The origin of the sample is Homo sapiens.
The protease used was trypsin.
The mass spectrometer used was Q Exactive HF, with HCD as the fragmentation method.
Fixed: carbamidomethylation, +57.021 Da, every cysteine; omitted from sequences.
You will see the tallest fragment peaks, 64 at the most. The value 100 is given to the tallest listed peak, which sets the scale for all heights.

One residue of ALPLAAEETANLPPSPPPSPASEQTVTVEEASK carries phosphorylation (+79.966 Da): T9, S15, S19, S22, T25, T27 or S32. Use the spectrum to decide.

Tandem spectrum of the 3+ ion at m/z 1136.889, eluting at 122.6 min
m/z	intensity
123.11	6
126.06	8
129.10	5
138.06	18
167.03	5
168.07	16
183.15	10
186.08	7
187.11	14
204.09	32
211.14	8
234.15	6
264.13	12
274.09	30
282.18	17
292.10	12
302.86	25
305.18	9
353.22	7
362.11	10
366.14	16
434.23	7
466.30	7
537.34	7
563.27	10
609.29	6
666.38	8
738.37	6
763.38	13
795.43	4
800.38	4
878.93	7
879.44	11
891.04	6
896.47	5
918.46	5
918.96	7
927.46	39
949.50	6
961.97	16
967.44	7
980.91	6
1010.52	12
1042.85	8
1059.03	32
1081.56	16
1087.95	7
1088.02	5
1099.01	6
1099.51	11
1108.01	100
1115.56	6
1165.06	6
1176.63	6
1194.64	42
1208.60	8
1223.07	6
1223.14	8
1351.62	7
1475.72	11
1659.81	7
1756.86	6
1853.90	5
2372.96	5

Take y_17++ at 878.93, y_18++ at 927.46 and y_16+ at 1659.81: this evidence fits S15 and not S19. Putting the modification on S15 matches b_11+ at 1081.56, y_21++ at 1108.01 and b_12+ at 1194.64; putting it on T9 does not. Evidence: y_18++ at 927.46, y_14+ at 1475.72 and y_16+ at 1659.81. Fits S15. Does not fit S22. The site is S15, that is, ALPLAAEETANLPPS(ph)PPPSPASEQTVTVEEASK.

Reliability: very strong, 99%
Assignments: 129.10 y_1-H2O+ | 183.15 internal LP-CO | 211.14 internal LP | 234.15 y_2+ | 282.18 b_3+ | 305.18 y_3+ | 353.22 internal PLAA | 362.11 internal PPS(ph) | 434.23 y_4+ | 466.30 b_5+ | 537.34 b_6+ | 563.27 y_5+ | 666.38 b_7+ | 738.37 y_14++ | 763.38 y_7+ | 795.43 b_8+ | 878.93 y_17++ | 879.44 y_17++ isotope | 896.47 b_9+ | 918.46 y_18-H2O++ | 918.96 y_18-H2O++ isotope | 927.46 y_18++ | 949.50 b_10-H2O+ | 961.97 y_19-H3PO4++ | 1059.03 y_21-H3PO4++ | 1081.56 b_11+ | 1099.01 y_21-H2O++ | 1099.51 y_21-NH3++ | 1108.01 y_21++ | 1115.56 y_22-H3PO4++ | 1176.63 b_12-H2O+ | 1194.64 b_12+ | 1475.72 y_14+ | 1659.81 y_16+ | 1756.86 y_17+ | 1853.90 y_18+